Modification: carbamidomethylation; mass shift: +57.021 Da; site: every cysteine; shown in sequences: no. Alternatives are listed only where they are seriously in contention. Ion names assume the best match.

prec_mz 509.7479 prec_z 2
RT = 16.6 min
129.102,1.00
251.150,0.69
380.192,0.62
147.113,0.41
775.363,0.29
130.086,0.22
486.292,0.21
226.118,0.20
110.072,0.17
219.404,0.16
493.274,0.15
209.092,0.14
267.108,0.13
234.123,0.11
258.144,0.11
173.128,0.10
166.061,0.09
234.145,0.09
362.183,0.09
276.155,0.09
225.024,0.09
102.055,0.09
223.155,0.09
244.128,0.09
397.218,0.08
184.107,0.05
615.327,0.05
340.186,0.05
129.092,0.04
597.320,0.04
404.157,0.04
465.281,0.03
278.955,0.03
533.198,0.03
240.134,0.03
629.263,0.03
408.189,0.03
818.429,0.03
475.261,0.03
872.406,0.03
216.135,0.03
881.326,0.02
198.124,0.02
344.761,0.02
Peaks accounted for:
147.113  y1 +K
276.155  y2 +E
486.292  y4 +PL
615.327  y5 +E
775.363  y6 +C
244.128  b2 +DK
404.157  b3 +C
533.198  b4 +E
267.108  b4^2+
129.102  y1-H2O
130.086  y1-NH3
258.144  y2-H2O
597.320  y5-H2O
226.118  b2-H2O
216.135  a2
340.186  int. EPL
102.055  imm. E
Putative peptide: DKCEPLEK [secure, 99%]
Modifications: only the fixed ones; Molecular formula: C42H71N11O16S; Monoisotopic mass: 1017.4801 Da; Error: +1.1 ppm; Bond coverage: 5 of 7; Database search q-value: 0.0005

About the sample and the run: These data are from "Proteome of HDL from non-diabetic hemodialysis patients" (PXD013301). The sample analysed here came from Homo sapiens. Peptides were generated by digestion with trypsin. Measured on Q Exactive.